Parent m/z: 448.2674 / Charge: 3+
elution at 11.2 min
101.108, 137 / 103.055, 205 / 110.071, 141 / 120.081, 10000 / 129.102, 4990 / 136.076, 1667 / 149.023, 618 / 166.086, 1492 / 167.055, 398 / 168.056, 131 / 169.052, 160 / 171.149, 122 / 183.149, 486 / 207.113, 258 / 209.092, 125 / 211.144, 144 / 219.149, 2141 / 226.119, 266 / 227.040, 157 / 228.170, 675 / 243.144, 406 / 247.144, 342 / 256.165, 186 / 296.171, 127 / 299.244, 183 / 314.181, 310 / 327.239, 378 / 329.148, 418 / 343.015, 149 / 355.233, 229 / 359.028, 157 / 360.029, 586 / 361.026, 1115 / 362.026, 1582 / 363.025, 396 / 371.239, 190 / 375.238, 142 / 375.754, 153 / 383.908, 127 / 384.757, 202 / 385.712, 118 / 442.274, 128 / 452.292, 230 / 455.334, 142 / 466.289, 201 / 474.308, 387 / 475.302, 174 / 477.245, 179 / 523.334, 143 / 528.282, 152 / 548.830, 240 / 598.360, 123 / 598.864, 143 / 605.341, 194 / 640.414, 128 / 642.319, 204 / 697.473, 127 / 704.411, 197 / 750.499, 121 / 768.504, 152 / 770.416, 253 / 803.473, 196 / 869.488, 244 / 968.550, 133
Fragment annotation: 166.086 y1 | 329.148 y2 | 528.282 y4 | 642.319 y5 | 770.416 y6 | 385.712 y6²⁺ | 869.488 y7 | 968.550 y8 | 548.830 y9²⁺ | 598.360 y10²⁺ | 247.144 b2 | 375.238 b3 | 474.308 b4 | 219.149 a2 | 228.170 internal VK | 243.144 internal KN | 314.181 internal NKA | 327.239 internal VKV | 371.239 internal KNK | 442.274 internal KNKA | 455.334 internal KVVK | 477.245 internal NKAY | 101.108 imm K | 120.081 imm F | 136.076 imm Y | 598.864 y10²⁺ isotope
Top candidate: FVKVVKNKAYF
Confidence in the match: 99%
Modifications: none
Calculated monoisotopic mass: 1341.7809 Da
Precursor mass error: -0.4 ppm
Backbone bonds with an ion: 9 of 10
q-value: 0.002

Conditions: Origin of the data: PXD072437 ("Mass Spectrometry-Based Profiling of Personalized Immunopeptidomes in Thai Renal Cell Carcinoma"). Origin (species): Homo sapiens. The sample: material: kidney tumour tissue; clinical group: renal cell carcinoma; extract: HLA class I immunopeptides (W6/32 immunoprecipitation); fraction: 2. Take into account that no protease digestion was applied to these peptides. What were the spectra measured on? Q Exactive HF.